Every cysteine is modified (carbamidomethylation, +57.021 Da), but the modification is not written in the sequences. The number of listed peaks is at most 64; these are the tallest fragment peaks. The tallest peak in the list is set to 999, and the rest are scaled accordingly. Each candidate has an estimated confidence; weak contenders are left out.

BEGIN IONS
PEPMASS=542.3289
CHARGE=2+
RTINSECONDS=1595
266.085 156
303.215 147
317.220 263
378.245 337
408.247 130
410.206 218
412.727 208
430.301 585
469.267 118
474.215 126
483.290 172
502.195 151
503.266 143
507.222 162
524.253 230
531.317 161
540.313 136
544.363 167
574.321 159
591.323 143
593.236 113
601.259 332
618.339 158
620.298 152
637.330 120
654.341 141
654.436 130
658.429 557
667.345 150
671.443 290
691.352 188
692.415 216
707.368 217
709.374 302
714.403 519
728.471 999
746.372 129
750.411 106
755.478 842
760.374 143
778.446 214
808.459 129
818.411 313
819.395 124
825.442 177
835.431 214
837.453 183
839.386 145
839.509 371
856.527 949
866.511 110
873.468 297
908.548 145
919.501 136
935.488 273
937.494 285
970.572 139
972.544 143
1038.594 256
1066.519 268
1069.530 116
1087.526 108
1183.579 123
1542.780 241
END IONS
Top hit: LNQGQIIAVK, confident, 99%
PTMs: none | Precursor mass error: -1.4 ppm | Explained intensity: 27% | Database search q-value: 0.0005 | Protein match: Carbamoyltransferase (Fjoh_3910, A5FCZ2) | Location: 213-222 | Species: Flavobacterium johnsoniae | Neutral mass: 1082.643 Da | Residues the ladder does not order: Q5-I6, A8-K10
Annotation:
317.220,y(3)
430.301,y(4)
524.253,b(5)-NH3
637.330,b(6)-NH3
671.443,y(6)
728.471,y(7)
750.411,b(7)-NH3
839.509,y(8)-NH3
856.527,y(8)
970.572,y(9)

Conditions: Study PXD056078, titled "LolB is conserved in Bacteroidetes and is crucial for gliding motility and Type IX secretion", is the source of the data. The sample was prepared from Flavobacterium johnsoniae. Enzymatic digestion was performed using trypsin. Instrument for these spectra: timsTOF Pro.